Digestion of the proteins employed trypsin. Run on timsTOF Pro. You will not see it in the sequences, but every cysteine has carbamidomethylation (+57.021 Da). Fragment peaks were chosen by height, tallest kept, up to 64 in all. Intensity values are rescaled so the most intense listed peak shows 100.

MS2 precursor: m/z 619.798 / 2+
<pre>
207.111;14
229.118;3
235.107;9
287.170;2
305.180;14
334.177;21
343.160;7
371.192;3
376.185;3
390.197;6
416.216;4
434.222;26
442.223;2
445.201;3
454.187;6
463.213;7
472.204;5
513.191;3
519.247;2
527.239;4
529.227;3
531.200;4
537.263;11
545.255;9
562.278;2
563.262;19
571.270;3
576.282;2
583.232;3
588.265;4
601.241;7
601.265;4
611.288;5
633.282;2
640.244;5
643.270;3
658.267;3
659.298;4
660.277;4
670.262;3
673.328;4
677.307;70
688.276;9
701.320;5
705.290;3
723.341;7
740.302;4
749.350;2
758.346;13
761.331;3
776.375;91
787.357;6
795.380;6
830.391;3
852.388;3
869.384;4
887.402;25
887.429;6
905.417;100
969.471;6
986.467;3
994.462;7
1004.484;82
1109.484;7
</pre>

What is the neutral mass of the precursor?
1237.581 Da. Working: subtract the proton mass 1.00728 from the m/z, then multiply by 2.

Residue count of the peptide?
A total of 11 residues.

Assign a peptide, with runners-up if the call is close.
SFVEVNEEGTK (confidence 99%)

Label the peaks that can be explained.
905.42  y8
776.38  y7
1004.48  y9
677.31  y6
434.22  y4
887.40  y8-H2O
334.18  b3
563.26  y5
207.11  a2
305.18  y3
235.11  b2
545.26  y5-H2O
463.21  b4
343.16  internal-EVN
787.36  b7-H2O
611.29  parent-NH3²⁺
472.20  internal-EVNE
660.28  y6-NH3
416.22  y4-H2O
659.30  b6-NH3
376.19  internal-FVE
986.47  y9-H2O
229.12  internal-VE
445.20  b4-H2O
562.28  b5
576.28  y10²⁺
287.17  y3-H2O
Likely interfering peptide: KDAEAWFNEK (2+), giving y3 390.20, y4 537.26, b6 701.32, y5 723.34, y8 994.46, y9 1109.48